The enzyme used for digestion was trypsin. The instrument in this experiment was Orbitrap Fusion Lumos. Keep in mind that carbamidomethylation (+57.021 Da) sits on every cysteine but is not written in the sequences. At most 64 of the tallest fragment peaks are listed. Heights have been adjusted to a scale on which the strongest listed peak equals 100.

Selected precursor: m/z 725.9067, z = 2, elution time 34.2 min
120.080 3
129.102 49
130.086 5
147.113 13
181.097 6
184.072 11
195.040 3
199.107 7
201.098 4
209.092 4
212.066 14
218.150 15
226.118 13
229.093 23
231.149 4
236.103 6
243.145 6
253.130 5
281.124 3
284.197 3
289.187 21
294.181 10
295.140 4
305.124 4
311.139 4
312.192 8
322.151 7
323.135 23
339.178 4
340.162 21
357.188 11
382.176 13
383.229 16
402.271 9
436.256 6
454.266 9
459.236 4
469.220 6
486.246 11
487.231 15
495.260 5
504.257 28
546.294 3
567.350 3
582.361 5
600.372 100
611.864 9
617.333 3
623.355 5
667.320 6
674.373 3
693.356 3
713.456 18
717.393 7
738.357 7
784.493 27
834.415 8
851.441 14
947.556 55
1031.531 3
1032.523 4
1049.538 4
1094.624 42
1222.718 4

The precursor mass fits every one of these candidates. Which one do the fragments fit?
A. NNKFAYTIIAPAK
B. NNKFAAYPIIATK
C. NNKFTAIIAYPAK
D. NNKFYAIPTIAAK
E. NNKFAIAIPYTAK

Pick D, NNKFYAIPTIAAK.

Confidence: near certain
Peak assignments: y1 at 147.113, y2 at 218.150, y3 at 289.187, y4 at 402.271, y6 at 600.372, y7 at 713.456, y8 at 784.493, y9 at 947.556, y10 at 1094.624, y11 at 1222.718, y11^2+ at 611.864, b2 at 229.093, b3 at 357.188, b4 at 504.257, b5 at 667.320, b6 at 738.357, b7 at 851.441, b9 at 1049.538, b11^2+ at 617.333, y1-H2O at 129.102, y1-NH3 at 130.086, y6-H2O at 582.361, b2-NH3 at 212.066, b3-H2O at 339.178, b3-NH3 at 340.162, b4-H2O at 486.246, b4-NH3 at 487.231, b7-NH3 at 834.415, b9-H2O at 1031.531, b9-NH3 at 1032.523, a2 at 201.098, prec-NH3^2+ at 717.393, int(PT-H2O) at 181.097, int(PT) at 199.107, int(NK) at 243.145, int(IPT-H2O) at 294.181, int(FY) at 311.139, int(IPT) at 312.192, int(FYA) at 382.176, int(AIPT) at 383.229, int(PTIAA) at 454.266, int(FYAI) at 495.260, imm(F) at 120.080